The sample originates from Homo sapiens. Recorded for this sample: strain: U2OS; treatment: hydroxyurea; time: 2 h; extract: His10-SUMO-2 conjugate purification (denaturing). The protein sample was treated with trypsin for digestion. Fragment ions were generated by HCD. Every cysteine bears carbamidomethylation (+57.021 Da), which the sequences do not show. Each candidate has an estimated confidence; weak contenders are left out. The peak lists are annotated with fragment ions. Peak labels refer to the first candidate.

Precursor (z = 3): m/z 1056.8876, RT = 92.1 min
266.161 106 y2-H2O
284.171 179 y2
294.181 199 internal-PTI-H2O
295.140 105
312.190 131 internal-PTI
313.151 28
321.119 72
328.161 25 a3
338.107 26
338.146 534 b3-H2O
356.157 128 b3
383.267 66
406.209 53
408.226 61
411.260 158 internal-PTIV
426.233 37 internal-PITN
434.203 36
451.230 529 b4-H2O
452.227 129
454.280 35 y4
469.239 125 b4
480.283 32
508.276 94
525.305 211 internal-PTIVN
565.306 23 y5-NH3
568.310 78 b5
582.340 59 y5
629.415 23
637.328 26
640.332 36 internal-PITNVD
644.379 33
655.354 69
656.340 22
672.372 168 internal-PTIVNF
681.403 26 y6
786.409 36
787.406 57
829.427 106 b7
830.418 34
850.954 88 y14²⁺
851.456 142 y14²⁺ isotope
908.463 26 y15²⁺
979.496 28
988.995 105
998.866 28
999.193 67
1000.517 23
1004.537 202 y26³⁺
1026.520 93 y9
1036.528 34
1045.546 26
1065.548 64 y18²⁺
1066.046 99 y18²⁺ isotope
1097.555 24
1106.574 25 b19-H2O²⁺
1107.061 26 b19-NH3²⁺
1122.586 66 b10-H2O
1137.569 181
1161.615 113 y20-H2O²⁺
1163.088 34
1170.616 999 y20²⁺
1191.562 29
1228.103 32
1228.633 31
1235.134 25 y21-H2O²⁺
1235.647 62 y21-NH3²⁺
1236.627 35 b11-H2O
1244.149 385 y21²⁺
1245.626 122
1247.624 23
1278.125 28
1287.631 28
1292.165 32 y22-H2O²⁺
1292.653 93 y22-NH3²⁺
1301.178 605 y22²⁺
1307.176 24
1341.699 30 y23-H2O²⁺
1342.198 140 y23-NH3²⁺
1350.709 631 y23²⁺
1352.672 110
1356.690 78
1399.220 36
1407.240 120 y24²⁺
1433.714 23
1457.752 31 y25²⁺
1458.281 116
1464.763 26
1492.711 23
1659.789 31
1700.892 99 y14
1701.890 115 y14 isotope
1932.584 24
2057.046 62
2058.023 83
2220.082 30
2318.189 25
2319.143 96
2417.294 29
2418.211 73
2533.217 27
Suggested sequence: [Carbamyl]-NPTIVNFPITNVDLREYLSEEVQAVHK, 99%
Mods: carbamylation on the N-terminus | Elemental formula: C141H222N38O45 | Precursor error: +5.0 ppm | Matched intensity: 72% | Bonds covered: 15 of 26 | Neutral mass: 3167.641 Da